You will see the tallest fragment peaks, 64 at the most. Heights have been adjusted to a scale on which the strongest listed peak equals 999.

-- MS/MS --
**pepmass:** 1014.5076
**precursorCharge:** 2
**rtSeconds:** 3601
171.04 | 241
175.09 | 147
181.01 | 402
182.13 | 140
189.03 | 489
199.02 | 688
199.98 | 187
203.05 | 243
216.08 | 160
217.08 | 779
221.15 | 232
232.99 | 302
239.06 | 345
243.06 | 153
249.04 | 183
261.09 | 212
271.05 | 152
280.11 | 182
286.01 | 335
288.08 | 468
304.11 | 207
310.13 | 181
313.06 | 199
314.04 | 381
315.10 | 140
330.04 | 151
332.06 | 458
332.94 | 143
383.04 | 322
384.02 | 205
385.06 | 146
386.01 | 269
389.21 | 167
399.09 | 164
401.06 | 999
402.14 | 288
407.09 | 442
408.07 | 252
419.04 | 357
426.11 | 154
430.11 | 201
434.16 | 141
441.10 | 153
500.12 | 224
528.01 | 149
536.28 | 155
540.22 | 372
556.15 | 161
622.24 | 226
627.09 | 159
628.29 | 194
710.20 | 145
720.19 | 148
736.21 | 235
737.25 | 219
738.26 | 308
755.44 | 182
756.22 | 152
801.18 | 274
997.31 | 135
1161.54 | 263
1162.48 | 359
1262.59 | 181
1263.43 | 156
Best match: DTDSVTFTPTVQNSKPYK
Confidence: secure
Mods: none; Share of listed intensity explained: 42%; Bonds covered: 9 of 17; Source protein: Conserved structural protein (ORF84, F1D1A6); Position in protein: 83-100; Precursor neutral mass: 2027.001 Da; Termini: one end was not made by the enzyme; Order taken from the database: D1-T2, V5-F7, P9-Q12, S14-K15, Y17-K18
Fragment ions:
401.06,b4-H2O
217.08,b2
199.02,b2-H2O
189.03,a2
332.06,b3
407.09,y3
314.04,b3-H2O
419.04,b4
738.26,a7
402.14,b4-H2O isotope
1161.54,y10
736.21,y6
622.24,y5
500.12,b5-H2O
304.11,a3
310.13,y2
1262.59,y11
389.21,y3-H2O
1263.43,y11 isotope

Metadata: Species in the dataset: Vibrio cholerae O1 biovar El Tor str. N16961 and Vibrio phage ICP1_2006_E. Experimental condition: strain: ICP1_2006_Dha_E deltaCRISPR deltacas2-3; material: purified ICP1 virions; genotype: PLE-negative host; treatment: infection with ICP1_2006_Dha_E deltaCRISPR deltacas2-3 at MOI 2.5. The protease here was trypsin. Fragmentation: HCD; instrument: Orbitrap Fusion Lumos. Fragments were measured at unit resolution, so match them within 0.5 m/z.